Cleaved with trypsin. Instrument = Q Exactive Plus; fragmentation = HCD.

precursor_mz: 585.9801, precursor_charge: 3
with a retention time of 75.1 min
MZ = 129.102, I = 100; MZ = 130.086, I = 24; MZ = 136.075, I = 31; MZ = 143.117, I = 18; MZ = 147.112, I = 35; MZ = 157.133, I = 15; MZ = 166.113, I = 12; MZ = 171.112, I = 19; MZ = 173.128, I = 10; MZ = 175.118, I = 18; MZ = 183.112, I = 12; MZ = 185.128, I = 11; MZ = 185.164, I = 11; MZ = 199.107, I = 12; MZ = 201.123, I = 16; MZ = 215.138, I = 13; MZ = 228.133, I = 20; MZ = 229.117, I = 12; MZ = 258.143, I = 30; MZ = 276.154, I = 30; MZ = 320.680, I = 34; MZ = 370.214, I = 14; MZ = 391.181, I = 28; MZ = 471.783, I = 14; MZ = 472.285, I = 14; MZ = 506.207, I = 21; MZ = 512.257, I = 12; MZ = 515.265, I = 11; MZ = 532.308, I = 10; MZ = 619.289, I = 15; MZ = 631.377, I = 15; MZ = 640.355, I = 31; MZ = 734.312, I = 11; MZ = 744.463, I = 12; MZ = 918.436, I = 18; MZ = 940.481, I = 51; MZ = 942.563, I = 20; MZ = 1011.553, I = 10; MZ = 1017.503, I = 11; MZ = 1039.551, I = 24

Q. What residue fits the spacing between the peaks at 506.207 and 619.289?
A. Delta = 113.082; match: leucine or isoleucine (L/I) (residue mass 113.084).

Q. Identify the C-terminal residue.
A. That is lysine (K).

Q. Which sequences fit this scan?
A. KVFGAHVVAIDIN[+0.9840]DEK (high)

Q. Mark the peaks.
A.
- 129.102: y1-H2O
- 147.112: y1
- 320.680: b6 2+
- 640.355: b6
- 258.143: y2-H2O
- 276.154: y2
- 391.181: y3
- 130.086: y1-NH3
- 506.207: y4
- 918.436: y8
- 619.289: y5
- 370.214: b7 2+
- 1017.503: y9
- 734.312: y6

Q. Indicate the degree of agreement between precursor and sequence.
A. Taking 585.9807 as the calculated m/z, the error equals -1.0 ppm.